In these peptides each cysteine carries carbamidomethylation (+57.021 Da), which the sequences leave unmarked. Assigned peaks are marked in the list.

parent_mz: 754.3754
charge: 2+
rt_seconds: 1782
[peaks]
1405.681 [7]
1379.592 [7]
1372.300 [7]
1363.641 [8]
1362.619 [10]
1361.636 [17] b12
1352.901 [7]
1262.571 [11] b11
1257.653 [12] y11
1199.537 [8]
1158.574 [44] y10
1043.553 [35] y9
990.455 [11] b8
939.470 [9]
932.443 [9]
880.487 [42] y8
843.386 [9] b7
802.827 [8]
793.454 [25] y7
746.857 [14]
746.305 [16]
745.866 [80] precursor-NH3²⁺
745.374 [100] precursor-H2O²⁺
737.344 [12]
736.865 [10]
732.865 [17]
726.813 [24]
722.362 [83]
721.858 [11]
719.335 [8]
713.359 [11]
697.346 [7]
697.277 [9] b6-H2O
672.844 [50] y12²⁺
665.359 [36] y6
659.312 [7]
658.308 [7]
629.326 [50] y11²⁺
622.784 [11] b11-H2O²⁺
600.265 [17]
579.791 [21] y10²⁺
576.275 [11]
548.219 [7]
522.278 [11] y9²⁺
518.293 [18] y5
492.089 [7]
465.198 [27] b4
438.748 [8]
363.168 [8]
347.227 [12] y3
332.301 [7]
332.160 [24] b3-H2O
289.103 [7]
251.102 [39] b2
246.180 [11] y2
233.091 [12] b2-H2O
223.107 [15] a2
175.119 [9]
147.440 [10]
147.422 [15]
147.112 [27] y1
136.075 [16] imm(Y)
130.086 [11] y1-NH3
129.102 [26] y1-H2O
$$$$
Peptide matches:
  YSVDYSKFGNTVK | confident
Molecular formula: C69H102N16O22
Bond coverage: 11 of 12
Precursor neutral mass: 1506.736 Da

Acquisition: Sample details: run type: standard. Fragmentation by HCD. The sample consists of synthetic peptides.